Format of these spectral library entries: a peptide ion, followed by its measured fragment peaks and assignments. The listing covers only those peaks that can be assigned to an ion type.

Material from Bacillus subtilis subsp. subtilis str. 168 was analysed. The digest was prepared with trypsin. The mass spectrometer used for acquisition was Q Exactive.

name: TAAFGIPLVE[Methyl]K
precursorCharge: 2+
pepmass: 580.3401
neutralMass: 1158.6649
mz_values: [173.092, 145.097, 599.377, 244.129, 120.081, 769.482, 310.213, 191.118, 211.144, 916.551, 290.172, 389.241, 987.588, 276.135, 272.162, 147.113, 453.271, 183.149, 129.102, 219.113, 130.086, 430.206, 381.250, 226.119, 243.134, 268.167]
intensity_values: [9999, 8691, 6845, 3347, 3081, 2362, 1794, 1792, 1667, 1260, 1221, 1173, 1169, 1075, 981, 978, 798, 758, 748, 682, 486, 303, 301, 287, 281, 274]
assignment: ["b2", "a2", "y5", "b3", "immonium F", "y7", "int(PLV)", "int(AF-28)", "int(IP)", "y8", "y2", "y3", "y9", "int(AFG)", "y2-18", "y1", "int(PLVE[Methyl])", "int(IP-28)", "y1-18", "int(AF)", "y1-17", "b5-18", "int(GIPL)", "b3-18", "int(VE[Methyl])", "int(GIP)"]
Estimated probability: 90%

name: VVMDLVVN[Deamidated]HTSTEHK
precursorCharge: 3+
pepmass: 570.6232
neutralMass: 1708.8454
mz_values: [171.149, 129.103, 199.144, 360.158, 1053.498, 954.430, 247.075, 459.227, 110.072, 328.186, 229.119, 284.170, 590.292, 839.401, 104.053, 702.339, 1035.487, 201.123, 346.143, 147.113, 1511.716, 185.165, 213.160, 601.295, 266.160]
intensity_values: [9999, 4602, 3872, 3330, 2658, 2522, 2170, 1272, 1149, 1147, 1104, 1072, 1072, 1064, 985, 945, 944, 826, 695, 683, 614, 594, 562, 555, 491]
assignment: ["a2", "y1-18", "b2", "int(MDL)", "y9", "y8", "int(MD)", "int(VMDL)", "immonium H", "int(DLV)", "int(DL)", "y2", "b11-17^2", "y7", "immonium M", "y6", "y9-18", "int(DL-28)", "int(VMD)", "y1", "y13", "int(LV-28)", "int(LV)", "y5", "y2-18"]
Estimated probability: 99%